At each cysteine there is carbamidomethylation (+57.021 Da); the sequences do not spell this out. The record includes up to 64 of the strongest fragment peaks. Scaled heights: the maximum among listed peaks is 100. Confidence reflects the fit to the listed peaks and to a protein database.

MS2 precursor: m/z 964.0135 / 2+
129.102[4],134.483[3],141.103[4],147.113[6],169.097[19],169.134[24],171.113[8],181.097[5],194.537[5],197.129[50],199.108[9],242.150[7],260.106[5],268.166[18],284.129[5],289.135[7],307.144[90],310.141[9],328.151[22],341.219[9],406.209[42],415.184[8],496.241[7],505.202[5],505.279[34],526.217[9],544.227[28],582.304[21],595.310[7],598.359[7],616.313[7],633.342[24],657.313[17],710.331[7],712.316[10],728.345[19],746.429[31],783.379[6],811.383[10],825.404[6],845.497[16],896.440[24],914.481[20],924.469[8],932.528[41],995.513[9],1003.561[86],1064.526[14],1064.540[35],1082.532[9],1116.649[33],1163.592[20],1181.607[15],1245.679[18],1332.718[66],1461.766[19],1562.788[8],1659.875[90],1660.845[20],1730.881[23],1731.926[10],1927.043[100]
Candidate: VPAPTESEIASVLQVVCK
Estimated confidence: secure, 99%
Next best: nothing close
Modified residues: only the fixed ones | Formula: C84H143N21O28S | Intensity explained: 78% | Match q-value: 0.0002 | Protein: Replication factor C subunit 3 (LOC113497908, A0A7E5VYU3) | Residues: 184-201 | Taxon: Trichoplusia ni | Neutral mass: 1926.012 Da
Identified fragments:
129.102 y1-H2O
141.103 internal PA-CO
147.113 y1
169.097 internal PA
169.134 a2
171.113 internal PT-CO
181.097 internal PT-H2O
197.129 b2
199.108 internal PT
242.150 internal LQ
260.106 internal VC
268.166 b3
289.135 y2-H2O
307.144 y2
310.141 internal PTE-H2O
328.151 internal PTE
341.219 internal VLQ
406.209 y3
415.184 internal PTES
496.241 internal PAPTE
505.279 y4
544.227 internal PTESE
595.310 b6
616.313 y5-NH3
633.342 y5
657.313 internal PTESEI
746.429 y6
811.383 b8
845.497 y7
914.481 y17²⁺
924.469 b9
932.528 y8
995.513 b10
1003.561 y9
1064.526 b11-H2O
1082.532 b11
1116.649 y10
1163.592 b12-H2O
1181.607 b12
1245.679 y11
1332.718 y12
1461.766 y13
1562.788 y14
1659.875 y15
1730.881 y16

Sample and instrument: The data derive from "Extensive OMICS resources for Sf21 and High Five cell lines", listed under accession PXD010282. Species listed for the study: Spodoptera frugiperda and Trichoplusia ni. Conditions of this sample: strain: High Five; material: cells; extract: tryptic peptides, high pH reversed-phase prefractionated; method: MaxQuant Andromeda peak list, HCD FTMS. Proteins were digested with trypsin. Fragment m/z values are singly charged equivalents where a charge could be assigned, and as recorded otherwise.